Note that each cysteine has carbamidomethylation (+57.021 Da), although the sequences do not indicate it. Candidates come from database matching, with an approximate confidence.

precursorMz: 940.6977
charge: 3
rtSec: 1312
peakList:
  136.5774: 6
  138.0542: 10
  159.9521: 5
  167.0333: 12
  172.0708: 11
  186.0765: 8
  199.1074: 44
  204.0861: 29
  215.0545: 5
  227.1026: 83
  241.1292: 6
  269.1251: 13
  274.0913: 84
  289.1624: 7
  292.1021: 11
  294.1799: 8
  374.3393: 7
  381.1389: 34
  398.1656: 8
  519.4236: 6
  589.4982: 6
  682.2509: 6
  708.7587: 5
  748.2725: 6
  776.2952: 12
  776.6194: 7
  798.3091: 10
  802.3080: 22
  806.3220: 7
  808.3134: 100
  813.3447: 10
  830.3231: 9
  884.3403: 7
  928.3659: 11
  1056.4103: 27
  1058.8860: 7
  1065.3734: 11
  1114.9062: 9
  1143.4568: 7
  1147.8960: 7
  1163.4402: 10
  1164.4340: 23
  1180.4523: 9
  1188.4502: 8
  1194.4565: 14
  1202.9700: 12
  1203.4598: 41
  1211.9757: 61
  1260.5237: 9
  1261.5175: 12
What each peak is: 830.3231 y6; 1056.4103 y8 +PE; 1143.4568 y9 +S; 1065.3734 y18++; 1114.9062 y19++ +V; 1163.4402 y20++ +P; 1211.9757 y21++ +P; 172.0708 b2 +GN; 269.1251 b3 +P; 398.1656 b4 +E; 1202.9700 y21-H2O++; 1203.4598 y21-NH3++; 381.1389 b4-NH3; 241.1292 a3; 294.1799 PPV internal
Interpretation: GNPEPPVSGEMDDNSLSPEACYECK + a calcium ion in place of two protons (+37.947 Da) (site open)
How sure: 40%
Could also be: none of these (prob. 60%)
Neutral mass: 2819.071 Da

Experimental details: Organism of origin: Homo sapiens. The sample: strain: HEK293T; material: recombinant protein purified from conditioned medium; genotype: POGLUT2 and POGLUT3 double knockout; protein: FBN1 C-terminal fragment. Enzyme: trypsin. The instrument in this experiment was Q Exactive; ions were fragmented by HCD.